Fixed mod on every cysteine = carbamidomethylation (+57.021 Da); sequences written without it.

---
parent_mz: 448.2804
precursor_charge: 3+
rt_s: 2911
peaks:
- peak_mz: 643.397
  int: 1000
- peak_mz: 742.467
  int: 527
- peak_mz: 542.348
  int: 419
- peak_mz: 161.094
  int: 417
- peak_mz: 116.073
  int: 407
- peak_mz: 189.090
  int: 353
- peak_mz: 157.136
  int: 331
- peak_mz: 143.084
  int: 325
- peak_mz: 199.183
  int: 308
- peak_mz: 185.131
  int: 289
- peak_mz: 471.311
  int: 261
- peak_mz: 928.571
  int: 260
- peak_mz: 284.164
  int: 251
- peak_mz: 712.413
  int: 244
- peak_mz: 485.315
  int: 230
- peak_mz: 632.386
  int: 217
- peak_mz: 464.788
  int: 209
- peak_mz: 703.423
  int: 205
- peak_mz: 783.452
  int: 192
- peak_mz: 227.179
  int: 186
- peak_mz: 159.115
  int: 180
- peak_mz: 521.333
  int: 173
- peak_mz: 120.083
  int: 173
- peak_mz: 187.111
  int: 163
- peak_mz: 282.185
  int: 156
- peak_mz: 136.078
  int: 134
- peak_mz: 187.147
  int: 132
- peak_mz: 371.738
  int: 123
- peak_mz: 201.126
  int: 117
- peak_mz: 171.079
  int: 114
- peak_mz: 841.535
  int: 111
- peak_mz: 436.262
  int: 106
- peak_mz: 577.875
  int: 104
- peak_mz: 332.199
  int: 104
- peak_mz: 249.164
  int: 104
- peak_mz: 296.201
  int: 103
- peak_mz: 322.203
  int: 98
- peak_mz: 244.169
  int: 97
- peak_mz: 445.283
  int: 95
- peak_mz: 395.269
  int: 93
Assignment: STLLSVVTAARPK (confident)
Modified residues: none; Molecular formula: C59H107N17O18; Calculated mass: 1341.7980 Da; Mass error: +15.9 ppm; Bonds covered: 9 of 12; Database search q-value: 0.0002; Neutral mass: 1341.819 Da; Order not shown by the fragments: S1-T2, A10-R11, P12-K13
What each peak is:
y6 643.397
y7 742.467
y5 542.348
a2 161.094
b2 189.090
internal-AA 143.084
internal-LL-CO 199.183
y4 471.311
y9 928.571
b3-H2O 284.164
y9^2 464.788
internal-LL 227.179
internal-SV-CO 159.115
y10^2 521.333
internal-SV 187.111
y7^2 371.738
internal-LS 201.126
b2-H2O 171.079
y8 841.535
y11^2 577.875
y6^2 322.203
y2 244.169

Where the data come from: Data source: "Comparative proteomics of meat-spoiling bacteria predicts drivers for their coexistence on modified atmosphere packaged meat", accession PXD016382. Conditions of this sample: material: bacterial cells; medium: meat simulation medium; time: exponential growth phase. For digestion, trypsin was used. Fragmentation was carried out by HCD, with Q Exactive HF-X as the instrument.